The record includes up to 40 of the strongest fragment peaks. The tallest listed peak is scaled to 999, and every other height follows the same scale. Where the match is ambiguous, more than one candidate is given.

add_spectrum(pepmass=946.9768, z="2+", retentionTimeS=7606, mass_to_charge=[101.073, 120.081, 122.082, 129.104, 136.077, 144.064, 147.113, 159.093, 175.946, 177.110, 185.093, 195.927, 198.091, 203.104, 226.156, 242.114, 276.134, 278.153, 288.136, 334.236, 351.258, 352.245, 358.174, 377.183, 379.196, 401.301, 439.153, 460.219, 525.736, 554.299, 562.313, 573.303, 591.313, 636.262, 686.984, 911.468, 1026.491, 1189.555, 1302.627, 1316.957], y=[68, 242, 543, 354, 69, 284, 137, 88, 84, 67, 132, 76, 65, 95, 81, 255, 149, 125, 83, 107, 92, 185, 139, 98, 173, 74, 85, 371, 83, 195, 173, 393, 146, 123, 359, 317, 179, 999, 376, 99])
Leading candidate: TTGFALIYDTQQYLMK
ID confidence: 0.99
PTMs: none
Formula: C87H133N19O26S
Monoisotopic mass: 1891.9390 Da
Precursor mass error: +0.0 ppm
Bond coverage: 8 of 15
Protein's organism: Paramecium tetraurelia
Order not fixed by the main ion series: G3-L6, T10-Q12, Y13-L14
Annotated peaks:
m/z 120.081: imm F
m/z 129.104: y(1)-H2O
m/z 136.077: imm Y
m/z 147.113: y(1)
m/z 185.093: b(2)-H2O
m/z 203.104: b(2)
m/z 242.114: b(3)-H2O
m/z 276.134: internal GFA
m/z 278.153: y(2)
m/z 358.174: internal TQQ
m/z 377.183: internal TGFA
m/z 460.219: b(5)-H2O
m/z 554.299: y(4)
m/z 573.303: b(6)-H2O
m/z 591.313: b(6)
m/z 911.468: y(7)
m/z 1026.491: y(8)
m/z 1189.555: y(9)
m/z 1302.627: y(10)

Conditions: Sample organism: Paramecium tetraurelia. Sample conditions: material: whole-cell extract; time: beginning of sexual cycle (meiosis); medium: WGP medium, then starved; extract: anti-FLAG immunoprecipitate. Cleavage enzyme: trypsin. Instrument: Q Exactive.